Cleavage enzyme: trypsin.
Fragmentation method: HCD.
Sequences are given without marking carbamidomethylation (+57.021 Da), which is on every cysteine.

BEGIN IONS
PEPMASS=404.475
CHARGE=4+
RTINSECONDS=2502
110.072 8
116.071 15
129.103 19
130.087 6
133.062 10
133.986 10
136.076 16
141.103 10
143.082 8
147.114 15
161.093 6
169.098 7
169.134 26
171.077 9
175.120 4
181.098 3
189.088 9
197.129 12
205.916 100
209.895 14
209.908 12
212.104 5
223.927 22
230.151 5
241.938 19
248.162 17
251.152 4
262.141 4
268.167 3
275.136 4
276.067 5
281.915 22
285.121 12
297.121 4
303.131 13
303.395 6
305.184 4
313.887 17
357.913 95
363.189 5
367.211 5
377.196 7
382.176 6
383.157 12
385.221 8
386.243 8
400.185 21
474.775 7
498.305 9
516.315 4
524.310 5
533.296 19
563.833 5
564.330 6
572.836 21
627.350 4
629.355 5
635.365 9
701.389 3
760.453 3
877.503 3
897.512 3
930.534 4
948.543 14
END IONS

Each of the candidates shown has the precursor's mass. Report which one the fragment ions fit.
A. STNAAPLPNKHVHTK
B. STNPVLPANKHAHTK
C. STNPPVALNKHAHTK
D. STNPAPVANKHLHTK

STNPAPVANKHLHTK, option D.

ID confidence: 0.99
Peak annotations: 147.114 y1, 248.162 y2, 385.221 y3, 498.305 y4, 635.365 y5, 877.503 y7, 948.543 y8, 474.775 y8++, 524.310 y9++, 572.836 y10++, 189.088 b2, 303.131 b3, 400.185 b4, 129.103 y1-H2O, 130.087 y1-NH3, 230.151 y2-H2O, 116.071 y2-NH3++, 367.211 y3-H2O, 930.534 y8-H2O, 563.833 y10-H2O++, 171.077 b2-H2O, 285.121 b3-H2O, 382.176 b4-H2O, 383.157 b4-NH3, 161.093 a2, 275.136 a3, 268.167 int APV, 110.072 imm(H), 564.330 y10-H2O++ iso1